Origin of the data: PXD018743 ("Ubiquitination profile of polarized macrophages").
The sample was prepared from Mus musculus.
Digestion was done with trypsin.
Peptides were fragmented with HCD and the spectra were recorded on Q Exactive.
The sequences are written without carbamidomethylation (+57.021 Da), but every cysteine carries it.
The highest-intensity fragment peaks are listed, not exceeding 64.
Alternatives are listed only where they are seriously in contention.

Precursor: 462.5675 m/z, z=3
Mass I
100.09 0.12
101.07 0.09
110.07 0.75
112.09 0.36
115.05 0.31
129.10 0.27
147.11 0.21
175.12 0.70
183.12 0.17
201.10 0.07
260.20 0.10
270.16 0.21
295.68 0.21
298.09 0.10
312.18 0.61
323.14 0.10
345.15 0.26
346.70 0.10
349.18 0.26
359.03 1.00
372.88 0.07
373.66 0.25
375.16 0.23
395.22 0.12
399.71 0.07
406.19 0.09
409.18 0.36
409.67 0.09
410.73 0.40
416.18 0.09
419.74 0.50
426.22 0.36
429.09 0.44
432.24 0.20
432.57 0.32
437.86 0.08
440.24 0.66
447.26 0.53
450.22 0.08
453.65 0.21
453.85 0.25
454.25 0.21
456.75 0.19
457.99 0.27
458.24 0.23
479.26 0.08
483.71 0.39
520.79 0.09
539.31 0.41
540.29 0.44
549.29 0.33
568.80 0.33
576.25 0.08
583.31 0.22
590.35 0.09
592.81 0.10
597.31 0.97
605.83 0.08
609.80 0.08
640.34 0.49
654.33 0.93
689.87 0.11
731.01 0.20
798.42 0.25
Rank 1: GGSSGK[GG]GTTLNHR, 99%
Theoretical neutral mass: 1384.6807 Da; Precursor error: -0.0 ppm; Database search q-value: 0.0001; Organism: Mus musculus; Order not shown by the fragments: G7-T9
Peak annotations: Imm-H 110.07, y1 175.12, y2 312.18, y9-H2O++ 540.29, y4 539.31, y3 426.22, Imm-R-NH3 112.09, y9++ 549.29, b2 115.05, y7 798.42, y4++ 270.16, y10++ 592.81, y8++ 520.79, y7++ 399.71